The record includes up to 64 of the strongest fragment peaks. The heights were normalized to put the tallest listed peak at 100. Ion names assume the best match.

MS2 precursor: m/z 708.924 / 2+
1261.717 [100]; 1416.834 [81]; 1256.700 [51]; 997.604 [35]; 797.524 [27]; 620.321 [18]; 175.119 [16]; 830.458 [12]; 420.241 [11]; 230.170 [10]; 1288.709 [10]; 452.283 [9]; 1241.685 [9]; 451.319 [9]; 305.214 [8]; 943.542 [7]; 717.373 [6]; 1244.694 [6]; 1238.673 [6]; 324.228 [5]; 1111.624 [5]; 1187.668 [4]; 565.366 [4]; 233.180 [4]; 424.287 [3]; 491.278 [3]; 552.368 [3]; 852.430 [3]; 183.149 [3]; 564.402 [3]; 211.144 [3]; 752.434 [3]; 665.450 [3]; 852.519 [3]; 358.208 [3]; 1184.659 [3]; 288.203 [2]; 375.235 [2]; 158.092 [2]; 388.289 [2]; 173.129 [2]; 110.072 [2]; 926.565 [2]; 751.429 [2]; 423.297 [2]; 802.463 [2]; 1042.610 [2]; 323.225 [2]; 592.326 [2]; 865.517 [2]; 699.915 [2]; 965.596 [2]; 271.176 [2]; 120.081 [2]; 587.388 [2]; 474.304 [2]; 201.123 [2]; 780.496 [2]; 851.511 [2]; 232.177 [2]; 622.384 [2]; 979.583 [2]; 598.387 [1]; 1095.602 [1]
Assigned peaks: y1 = 175.12; y2 = 288.20; y3 = 375.24; y4 = 474.30; y5 = 587.39; y7 = 797.52; y8 = 926.57; y9 = 997.60; b1 = 420.24; b2 = 491.28; b3 = 620.32; b4 = 717.37; b5 = 830.46; b6 = 943.54; b7 = 1042.61; y1-NH3 = 158.09; y2-NH3 = 271.18; y3-NH3 = 358.21; y7-NH3 = 780.50; b8-H2O = 1111.62; a3 = 592.33; a5 = 802.46; precursor-H2O²⁺ = 699.92; precursor = 1416.83; internal PIL = 324.23; internal PILV = 423.30; intact tag = 305.21
Call: [TMTpro]-DAEPILVSLR [99%]
Formula: C57[13C]7H110N14[15N]2O19
Share of listed intensity explained: 49%
Bonds covered: 9 of 9
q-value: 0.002
Source protein: Coronin-6-like (LOC103058355, A0A9F2RFQ7)
Location: 95-104
Neutral mass: 1415.833 Da

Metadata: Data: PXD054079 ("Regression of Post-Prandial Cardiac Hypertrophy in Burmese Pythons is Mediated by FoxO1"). Derived from Python bivittatus. Recorded for this sample: material: heart ventricle tissue; mixed: pooled feeding timepoints (TMT multiplex). Cleaved with trypsin. Instrument: Q Exactive HF-X. Where isotope peaks gave a fragment's charge, it was converted to its singly charged m/z.